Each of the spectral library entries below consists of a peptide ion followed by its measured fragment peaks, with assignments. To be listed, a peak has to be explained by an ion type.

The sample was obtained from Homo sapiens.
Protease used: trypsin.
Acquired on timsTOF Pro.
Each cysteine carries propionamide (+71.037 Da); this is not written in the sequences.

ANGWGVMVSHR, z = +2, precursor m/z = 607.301
399.210 16 y_3
468.201 6 b_5-H2O
477.737 7 y_8-NH3 2+
486.209 5 b_5
498.278 27 y_4
612.292 7 y_5-NH3
629.318 54 y_5
728.385 22 y_6
767.404 5 y_7-H2O
768.378 5 y_7-NH3
785.410 100 y_7
971.485 10 y_8
1028.504 15 y_9
1029.505 17 y_9 isotope
How sure: 99%

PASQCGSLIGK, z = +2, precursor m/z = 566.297
317.221 36 y_3
319.106 15 internal CGS
384.191 39 b_4
430.301 11 y_4
447.167 16 internal SQCG
517.339 10 y_5
530.242 14 a_5
540.225 10 b_5-H2O
557.294 12 precursor-H2O 2+
557.786 12 precursor-NH3 2+
558.237 20 b_5
574.355 37 y_6
674.288 19 a_7
684.281 31 b_7-H2O
685.261 19 b_7-NH3
702.281 16 b_7
748.405 85 y_7
797.363 34 b_8-H2O
815.370 52 b_8
859.424 25 y_8-NH3
876.461 41 y_8
928.456 27 b_9
963.493 100 y_9
985.478 9 b_10
1034.527 82 y_10
How sure: 99%

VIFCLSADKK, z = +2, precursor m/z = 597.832
213.163 9 b_2
275.209 14 y_2
390.240 10 y_3
491.756 32 y_8 2+
492.258 33 y_8 2+ isotope
530.292 7 y_5-H2O
548.303 58 y_5
661.389 54 y_6
835.436 91 y_7
964.490 9 y_8-H2O
982.499 100 y_8
1095.604 8 y_9
How sure: 99%